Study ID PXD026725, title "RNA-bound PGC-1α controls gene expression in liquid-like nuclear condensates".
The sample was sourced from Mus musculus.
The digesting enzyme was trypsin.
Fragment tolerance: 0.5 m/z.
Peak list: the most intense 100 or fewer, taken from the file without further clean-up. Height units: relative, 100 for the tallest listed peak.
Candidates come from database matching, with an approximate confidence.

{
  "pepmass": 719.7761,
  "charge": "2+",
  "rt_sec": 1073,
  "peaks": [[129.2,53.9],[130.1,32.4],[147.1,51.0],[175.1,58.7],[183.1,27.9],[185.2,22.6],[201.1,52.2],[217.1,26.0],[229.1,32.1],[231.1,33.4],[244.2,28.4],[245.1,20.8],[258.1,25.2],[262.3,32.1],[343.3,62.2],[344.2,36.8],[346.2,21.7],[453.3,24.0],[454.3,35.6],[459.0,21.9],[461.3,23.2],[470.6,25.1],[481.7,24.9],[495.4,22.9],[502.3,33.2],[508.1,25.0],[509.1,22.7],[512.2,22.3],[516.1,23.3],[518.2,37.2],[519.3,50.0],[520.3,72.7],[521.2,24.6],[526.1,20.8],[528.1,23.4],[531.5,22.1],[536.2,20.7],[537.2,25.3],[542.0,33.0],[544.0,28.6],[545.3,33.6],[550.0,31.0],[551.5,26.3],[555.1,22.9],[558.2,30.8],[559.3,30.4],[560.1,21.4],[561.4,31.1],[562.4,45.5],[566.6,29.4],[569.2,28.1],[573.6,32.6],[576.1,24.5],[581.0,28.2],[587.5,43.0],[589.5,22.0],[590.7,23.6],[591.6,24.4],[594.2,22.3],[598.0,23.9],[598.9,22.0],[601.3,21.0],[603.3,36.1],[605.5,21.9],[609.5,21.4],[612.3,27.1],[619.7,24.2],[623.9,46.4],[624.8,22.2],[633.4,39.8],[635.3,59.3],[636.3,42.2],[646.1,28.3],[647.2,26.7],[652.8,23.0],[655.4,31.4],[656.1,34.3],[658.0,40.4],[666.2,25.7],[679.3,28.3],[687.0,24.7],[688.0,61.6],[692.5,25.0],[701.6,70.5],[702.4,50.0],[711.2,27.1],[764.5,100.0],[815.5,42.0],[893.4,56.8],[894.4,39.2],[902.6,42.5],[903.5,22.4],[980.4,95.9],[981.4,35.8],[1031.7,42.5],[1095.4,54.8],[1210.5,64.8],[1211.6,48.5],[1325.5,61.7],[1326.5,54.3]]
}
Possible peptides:
1. LDDDSEEDEESR	very high, 99%
PTMs: none
Formula: C54H83N15O31
Monoisotopic mass: 1437.5379 Da
Backbone bonds with an ion: 10 of 11
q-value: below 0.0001
Ions assigned: 764.5 = y6, 980.4 = y8, 520.3 = y4, 1210.5 = y10, 1325.5 = y11, 635.3 = y5, 175.1 = y1, 893.4 = y7, 1095.4 = y9, 1326.5 = y11 M+1, 201.1 = a2, 1211.6 = y10 M+1, 894.4 = y7 M+1, 981.4 = y8 M+1, 229.1 = b2, 262.3 = y2, 244.2 = y2-H2O, 521.2 = y4 M+1